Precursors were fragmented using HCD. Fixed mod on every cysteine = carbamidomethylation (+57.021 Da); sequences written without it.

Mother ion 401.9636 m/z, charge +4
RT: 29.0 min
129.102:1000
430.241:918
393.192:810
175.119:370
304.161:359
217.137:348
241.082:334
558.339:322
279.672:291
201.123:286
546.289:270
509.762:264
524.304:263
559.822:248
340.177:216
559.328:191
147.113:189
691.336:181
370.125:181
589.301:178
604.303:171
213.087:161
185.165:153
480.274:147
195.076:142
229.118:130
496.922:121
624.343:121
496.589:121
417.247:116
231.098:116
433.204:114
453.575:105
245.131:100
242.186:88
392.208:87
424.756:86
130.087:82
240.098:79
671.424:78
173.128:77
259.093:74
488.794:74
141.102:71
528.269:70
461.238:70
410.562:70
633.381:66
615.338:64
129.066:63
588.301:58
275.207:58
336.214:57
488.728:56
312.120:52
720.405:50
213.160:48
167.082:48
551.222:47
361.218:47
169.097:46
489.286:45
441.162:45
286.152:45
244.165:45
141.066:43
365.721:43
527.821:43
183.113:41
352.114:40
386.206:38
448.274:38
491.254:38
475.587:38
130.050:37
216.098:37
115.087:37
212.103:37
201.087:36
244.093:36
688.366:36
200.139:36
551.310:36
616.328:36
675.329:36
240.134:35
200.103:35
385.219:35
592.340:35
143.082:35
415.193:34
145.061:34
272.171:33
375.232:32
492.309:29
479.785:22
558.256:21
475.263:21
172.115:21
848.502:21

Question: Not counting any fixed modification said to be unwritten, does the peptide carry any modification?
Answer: Yes. Modification(s): oxidation on M10.

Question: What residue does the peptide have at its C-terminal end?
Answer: It is lysine (K).

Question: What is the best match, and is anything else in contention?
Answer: VEEEAAQKNM[Oxidation]ALKK (firm, 99%)

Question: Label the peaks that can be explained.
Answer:
y(1): 147.113
y(2): 275.207
y(6): 720.405
y(7): 848.502
y(7)^2+: 424.756
y(9)^2+: 524.304
y(10)^2+: 559.822
y(11)^2+: 624.343
b(2): 229.118
y(1)-H2O: 129.102
y(1)-NH3: 130.087
y(8)-NH3^2+: 480.274
y(10)-CH4SO^2+: 527.821
y(10)-NH3^2+: 551.310
y(11)-CH4SO^2+: 592.340
y(11)-H2O^2+: 615.338
a(2): 201.123

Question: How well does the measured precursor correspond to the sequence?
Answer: Referenced to the computed m/z of 401.9633, the error is +0.8 ppm.

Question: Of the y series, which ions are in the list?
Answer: y1, y2, y6, y7, y9, y10 and y11.